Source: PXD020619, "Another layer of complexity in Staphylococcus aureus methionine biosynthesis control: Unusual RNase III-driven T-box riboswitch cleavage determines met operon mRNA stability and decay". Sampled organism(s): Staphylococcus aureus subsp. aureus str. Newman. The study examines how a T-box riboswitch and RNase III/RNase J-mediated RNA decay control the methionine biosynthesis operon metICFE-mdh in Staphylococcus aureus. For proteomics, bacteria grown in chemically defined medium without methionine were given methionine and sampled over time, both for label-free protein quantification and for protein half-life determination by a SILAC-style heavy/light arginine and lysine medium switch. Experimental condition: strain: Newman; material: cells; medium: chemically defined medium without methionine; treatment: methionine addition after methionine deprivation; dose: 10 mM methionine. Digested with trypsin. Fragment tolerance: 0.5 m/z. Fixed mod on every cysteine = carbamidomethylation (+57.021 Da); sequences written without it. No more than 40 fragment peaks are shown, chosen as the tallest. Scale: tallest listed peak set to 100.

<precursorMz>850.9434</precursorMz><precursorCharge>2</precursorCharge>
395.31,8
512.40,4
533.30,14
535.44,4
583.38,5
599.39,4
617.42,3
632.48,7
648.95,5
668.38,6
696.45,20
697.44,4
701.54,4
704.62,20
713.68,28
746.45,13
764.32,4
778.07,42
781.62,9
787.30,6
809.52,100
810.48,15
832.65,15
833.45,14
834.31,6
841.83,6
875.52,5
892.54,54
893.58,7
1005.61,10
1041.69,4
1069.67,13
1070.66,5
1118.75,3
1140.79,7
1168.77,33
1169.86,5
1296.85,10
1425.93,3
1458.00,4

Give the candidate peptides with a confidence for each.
{"SRHMALLPYVKEEQ": "99%"}

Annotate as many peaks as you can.
533.30 y4
632.48 y5
892.54 y7
1005.61 y8
1118.75 y9
512.40 b4
583.38 b5
696.45 b6
809.52 b7
1069.67 b9
535.44 b9^2+
1168.77 b10
1296.85 b11
648.95 b11^2+
1425.93 b12
713.68 b12^2+
778.07 b13^2+
875.52 y7-NH3
704.62 b12-H2O^2+
668.38 a6
781.62 a7
1041.69 a9
1140.79 a10
697.44 b6 isotope
810.48 b7 isotope
893.58 y7 isotope
1070.66 b9 isotope
1169.86 b10 isotope

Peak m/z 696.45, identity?
The identity of the m/z 696.45 peak is b6: the first 6 residues (SRHMAL), charge 1+.